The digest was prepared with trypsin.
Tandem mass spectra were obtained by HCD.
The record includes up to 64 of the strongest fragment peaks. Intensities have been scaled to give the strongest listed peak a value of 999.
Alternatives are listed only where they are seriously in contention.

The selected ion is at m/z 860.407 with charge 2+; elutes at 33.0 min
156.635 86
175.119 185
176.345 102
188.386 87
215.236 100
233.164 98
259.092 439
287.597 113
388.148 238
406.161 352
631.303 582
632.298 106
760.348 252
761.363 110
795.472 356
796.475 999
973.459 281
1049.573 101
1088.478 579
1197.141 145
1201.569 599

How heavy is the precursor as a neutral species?
1718.799 Da, from (m/z − 1.00728) × 2.

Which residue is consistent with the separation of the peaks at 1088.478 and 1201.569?
The step is 113.091; leucine or isoleucine (L/I) has residue mass 113.084 and matches it.

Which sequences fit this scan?
* EEFIIDNVEPETER	very strong

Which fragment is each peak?
175.119 -> y1; 259.092 -> b2; 388.148 -> b3-H2O; 406.161 -> b3; 631.303 -> y5; 760.348 -> y6; 973.459 -> y8; 1088.478 -> y9; 1201.569 -> y10